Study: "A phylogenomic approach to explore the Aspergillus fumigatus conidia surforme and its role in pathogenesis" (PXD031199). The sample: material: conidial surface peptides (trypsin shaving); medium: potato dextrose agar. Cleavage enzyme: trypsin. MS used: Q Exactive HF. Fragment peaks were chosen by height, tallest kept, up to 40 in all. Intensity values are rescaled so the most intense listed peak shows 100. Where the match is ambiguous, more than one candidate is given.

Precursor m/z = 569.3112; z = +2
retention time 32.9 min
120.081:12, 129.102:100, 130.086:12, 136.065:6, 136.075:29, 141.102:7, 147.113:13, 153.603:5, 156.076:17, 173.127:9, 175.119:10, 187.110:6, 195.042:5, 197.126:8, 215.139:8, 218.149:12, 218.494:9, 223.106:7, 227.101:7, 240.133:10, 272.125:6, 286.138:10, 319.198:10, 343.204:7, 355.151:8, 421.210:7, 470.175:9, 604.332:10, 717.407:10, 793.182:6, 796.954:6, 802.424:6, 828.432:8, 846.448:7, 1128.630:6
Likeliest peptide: YKEIGLDTAK
Assignment confidence: confident, 99%
PTMs: none
Formula: C51H84N12O17
Calculated mass: 1136.6077 Da
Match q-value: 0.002
Observed mass: 1136.608 Da
Residues whose order the peaks leave open: Y1-K2, G5-D7
Labelled peaks: 147.11 = y(1) +K, 218.15 = y(2) +A, 319.20 = y(3) +T, 604.33 = y(6) +GLD, 717.41 = y(7) +I, 846.45 = y(8) +E, 421.21 = b(3) +YKE, 129.10 = y(1)-H2O, 130.09 = y(1)-NH3, 828.43 = y(8)-H2O, 286.14 = internal-GLD, 136.08 = Y immonium